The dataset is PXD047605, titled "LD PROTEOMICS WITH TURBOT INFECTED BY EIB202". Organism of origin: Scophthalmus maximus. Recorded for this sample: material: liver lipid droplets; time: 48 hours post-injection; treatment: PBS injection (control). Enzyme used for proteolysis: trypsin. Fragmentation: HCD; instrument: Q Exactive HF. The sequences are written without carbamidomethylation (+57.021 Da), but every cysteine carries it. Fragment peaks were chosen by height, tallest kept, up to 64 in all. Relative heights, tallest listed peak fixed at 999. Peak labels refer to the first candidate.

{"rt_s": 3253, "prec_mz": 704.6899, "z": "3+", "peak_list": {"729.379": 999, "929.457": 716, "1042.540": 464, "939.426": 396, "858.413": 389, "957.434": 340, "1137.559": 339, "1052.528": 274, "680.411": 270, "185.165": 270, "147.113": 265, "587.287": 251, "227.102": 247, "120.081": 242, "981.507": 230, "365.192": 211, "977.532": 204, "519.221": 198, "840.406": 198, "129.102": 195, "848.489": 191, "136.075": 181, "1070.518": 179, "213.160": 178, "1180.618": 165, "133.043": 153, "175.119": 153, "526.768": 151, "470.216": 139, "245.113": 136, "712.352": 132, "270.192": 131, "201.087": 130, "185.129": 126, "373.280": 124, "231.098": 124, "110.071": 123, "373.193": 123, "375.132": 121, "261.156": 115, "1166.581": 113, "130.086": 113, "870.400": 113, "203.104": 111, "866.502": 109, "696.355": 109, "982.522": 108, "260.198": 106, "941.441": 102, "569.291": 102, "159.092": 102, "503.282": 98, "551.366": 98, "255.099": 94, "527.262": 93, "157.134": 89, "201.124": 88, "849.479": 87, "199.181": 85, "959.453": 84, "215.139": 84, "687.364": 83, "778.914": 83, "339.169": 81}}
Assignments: {"y1-18": 129.102, "y1-17": 130.086, "imm C(cam)": 133.043, "y1": 147.113, "int(LA-28)": 157.134, "int(LA)": 185.129, "a2": 185.165, "int(AE)": 201.087, "int(SI)": 201.124, "b2": 213.160, "int(PE)": 227.102, "y2": 261.156, "y6^2": 365.192, "b3": 373.193, "int(CVD)": 375.132, "y4": 503.282, "b5": 587.287, "y6-17": 712.352, "y6": 729.379, "y7-18": 840.406, "y7": 858.413, "b8": 870.400, "y8": 929.457, "b9-18": 939.426, "y17-18^2": 941.441, "b9": 957.434, "y9": 1042.540, "b10": 1070.518}
Peptide matches:
#1 IVCVDPEGSILAEPEELNK (99%)
Modifications: only the fixed ones
Molecular formula: C91H150N22O33S
Mass error: +1.1 ppm
Share of listed intensity explained: 57%
Bonds covered: 12 of 18
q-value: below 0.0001
Order not shown by the fragments: I1-V2, V4-D5, P6-G8, P14-E15, E16-L17